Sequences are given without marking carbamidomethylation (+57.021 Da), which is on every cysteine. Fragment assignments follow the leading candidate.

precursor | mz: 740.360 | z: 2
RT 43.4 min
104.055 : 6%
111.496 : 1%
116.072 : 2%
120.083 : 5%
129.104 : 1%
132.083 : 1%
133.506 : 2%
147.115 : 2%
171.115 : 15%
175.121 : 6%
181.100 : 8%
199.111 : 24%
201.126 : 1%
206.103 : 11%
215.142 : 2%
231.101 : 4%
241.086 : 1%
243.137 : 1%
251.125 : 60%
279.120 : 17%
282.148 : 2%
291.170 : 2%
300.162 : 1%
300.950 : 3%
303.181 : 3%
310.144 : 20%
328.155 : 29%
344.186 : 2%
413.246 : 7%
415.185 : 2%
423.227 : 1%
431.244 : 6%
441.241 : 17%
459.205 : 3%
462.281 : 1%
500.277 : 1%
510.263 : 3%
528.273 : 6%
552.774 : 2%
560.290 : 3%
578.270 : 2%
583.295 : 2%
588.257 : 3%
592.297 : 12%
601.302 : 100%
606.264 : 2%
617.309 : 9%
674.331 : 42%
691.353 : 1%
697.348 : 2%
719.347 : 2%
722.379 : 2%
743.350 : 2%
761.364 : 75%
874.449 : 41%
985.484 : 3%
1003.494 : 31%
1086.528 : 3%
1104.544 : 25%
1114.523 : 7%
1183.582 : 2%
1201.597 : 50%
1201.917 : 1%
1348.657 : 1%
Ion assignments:
m/z 175.121: y1 +R
m/z 303.181: y2 +Q
m/z 431.244: y3 +Q
m/z 560.290: y4 +E
m/z 617.309: y5 +G
m/z 674.331: y6 +G
m/z 761.364: y7 +S
m/z 874.449: y8 +L
m/z 1003.494: y9 +E
m/z 1104.544: y10 +T
m/z 552.774: y10 2+
m/z 1201.597: y11 +P
m/z 601.302: y11 2+
m/z 1348.657: y12 +F
m/z 279.120: b2 +MF
m/z 606.264: b5 +PTE
m/z 719.347: b6 +L
m/z 743.350: y7-H2O
m/z 985.484: y9-H2O
m/z 1086.528: y10-H2O
m/z 1183.582: y11-H2O
m/z 592.297: y11-H2O 2+
m/z 588.257: b5-H2O
m/z 251.125: a2
m/z 578.270: a5
m/z 691.353: a6
m/z 171.115: internal PT-CO
m/z 181.100: internal PT-H2O
m/z 199.111: internal PT
m/z 201.126: internal LS
m/z 215.142: internal EL-CO
m/z 231.101: internal TE
m/z 243.137: internal EL
m/z 310.144: internal PTE-H2O
m/z 328.155: internal PTE
m/z 344.186: internal TEL
m/z 441.241: internal PTEL
m/z 528.273: internal PTELS
m/z 104.055: immonium M
m/z 120.083: immonium F
Best match: MFPTELSGGEQQR (0.99)
Mods: none
Monoisotopic mass: 1478.6824 Da
Share of listed intensity explained: 91%
Cleavages seen: 12 of 12
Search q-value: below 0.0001
From protein: Cell division ATP-binding protein FtsE (ftsE, A0A2R7ZY26)
Taxon: Carnobacterium divergens

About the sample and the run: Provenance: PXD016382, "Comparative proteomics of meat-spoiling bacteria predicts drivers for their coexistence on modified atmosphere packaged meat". Sample conditions: material: bacterial cells; medium: meat simulation medium; time: exponential growth phase. Digestion was done with trypsin. MS2 spectra: HCD, acquired on Q Exactive HF-X.